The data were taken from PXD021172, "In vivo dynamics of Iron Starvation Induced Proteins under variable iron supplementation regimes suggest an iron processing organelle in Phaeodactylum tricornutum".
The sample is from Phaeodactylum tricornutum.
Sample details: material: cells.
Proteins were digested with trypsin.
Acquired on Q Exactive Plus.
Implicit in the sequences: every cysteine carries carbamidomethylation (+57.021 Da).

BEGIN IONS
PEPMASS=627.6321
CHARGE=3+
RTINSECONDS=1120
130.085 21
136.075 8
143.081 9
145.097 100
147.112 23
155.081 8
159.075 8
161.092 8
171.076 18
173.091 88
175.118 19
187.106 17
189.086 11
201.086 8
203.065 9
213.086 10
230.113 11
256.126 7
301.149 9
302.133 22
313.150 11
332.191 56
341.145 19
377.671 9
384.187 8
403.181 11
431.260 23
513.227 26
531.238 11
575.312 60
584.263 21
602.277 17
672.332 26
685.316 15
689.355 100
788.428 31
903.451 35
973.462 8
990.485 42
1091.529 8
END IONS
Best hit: TAETGAATSTSDVNGSVGQK
Confidence: very high
Next best: none in contention
Chemical formula: C74H125N23O34
Explained intensity: 90%
Backbone bonds with an ion: 14 of 19
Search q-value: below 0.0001
Protein match: NADH:ubiquinone reductase (non-electrogenic) (PTTT1_LOCUS53510, A0A8J9TFD5)
Measured neutral mass: 1879.874 Da
Peak annotations: 147.11 = y1+ | 332.19 = y3+ | 431.26 = y4+ | 575.31 = y6+ | 689.36 = y7+ | 788.43 = y8+ | 903.45 = y9+ | 990.49 = y10+ | 1091.53 = y11+ | 173.09 = b2+ | 302.13 = b3+ | 403.18 = b4+ | 531.24 = b6+ | 602.28 = b7+ | 130.09 = y1-NH3+ | 672.33 = y7-NH3+ | 973.46 = y10-NH3+ | 155.08 = b2-H2O+ | 513.23 = b6-H2O+ | 584.26 = b7-H2O+ | 685.32 = b8-H2O+ | 145.10 = a2+ | 143.08 = internal-AA | 159.08 = internal-TG | 161.09 = internal-TS-CO | 171.08 = internal-TS-H2O | 187.11 = internal-SV | 189.09 = internal-TS | 201.09 = internal-AE | 203.07 = internal-SD | 230.11 = internal-TGA | 301.15 = internal-TGAA